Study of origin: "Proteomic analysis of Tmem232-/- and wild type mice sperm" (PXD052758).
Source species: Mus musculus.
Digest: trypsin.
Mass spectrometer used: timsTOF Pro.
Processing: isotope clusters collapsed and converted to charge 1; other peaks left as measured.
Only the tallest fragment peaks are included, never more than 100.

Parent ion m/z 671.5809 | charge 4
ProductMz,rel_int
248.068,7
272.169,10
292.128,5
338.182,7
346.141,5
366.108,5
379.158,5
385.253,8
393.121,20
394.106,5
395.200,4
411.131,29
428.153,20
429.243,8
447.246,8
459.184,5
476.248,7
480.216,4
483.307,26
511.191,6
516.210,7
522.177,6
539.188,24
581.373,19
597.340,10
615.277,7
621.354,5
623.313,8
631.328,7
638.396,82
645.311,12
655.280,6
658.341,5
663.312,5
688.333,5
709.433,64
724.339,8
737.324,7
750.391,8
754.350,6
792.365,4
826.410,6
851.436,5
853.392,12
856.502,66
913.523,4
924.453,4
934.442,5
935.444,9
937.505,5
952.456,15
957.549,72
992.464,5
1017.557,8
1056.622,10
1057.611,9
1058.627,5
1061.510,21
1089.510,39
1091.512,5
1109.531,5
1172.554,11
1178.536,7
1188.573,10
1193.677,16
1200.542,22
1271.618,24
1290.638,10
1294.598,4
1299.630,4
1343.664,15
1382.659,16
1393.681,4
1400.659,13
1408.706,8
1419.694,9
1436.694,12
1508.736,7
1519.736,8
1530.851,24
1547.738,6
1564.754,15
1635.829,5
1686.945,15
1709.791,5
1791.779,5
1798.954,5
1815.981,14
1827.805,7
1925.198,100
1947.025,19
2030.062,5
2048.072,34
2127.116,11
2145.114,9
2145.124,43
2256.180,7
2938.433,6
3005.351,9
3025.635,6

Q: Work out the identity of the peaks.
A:
ion	m/z
y6	638.396
y9	957.549
y8	856.502
y7	709.433
y20	2145.124
y19	2048.072
b3	411.131
b4	539.188
y14	1530.851
b3-H2O	393.121
y5	581.373
y18	1947.025
y11	1193.677
y16	1686.945
y17	1815.981
y20-H2O	2127.116
y2	272.169
y10	1056.622
y11++	597.340
y3	385.253
y21-NH3	2256.180
int. VHT	338.182
int. PTMEG	516.210
b2	248.068
int. PTMEGV	615.277
b16	1827.805
y17-NH3	1798.954
int. YQ	292.128
y19-H2O	2030.062
int. SYQ	379.158
int. GVHT	395.200

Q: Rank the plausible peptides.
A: C(+57.02)SYQPTMEGVHTVHVTFAGVPIPR (0.99)

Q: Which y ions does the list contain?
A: y2, y3, y5, y6, y7, y8, y9, y10, y11, y14, y16, y17, y18, y19 and y20.

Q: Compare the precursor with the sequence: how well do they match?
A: A theoretical m/z of 671.5834 puts the error at -3.8 ppm.

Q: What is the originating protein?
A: Filamin-A (Flna, Q8BTM8), residues 444 to 467.

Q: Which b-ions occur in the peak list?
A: b2, b3, b4 and b16.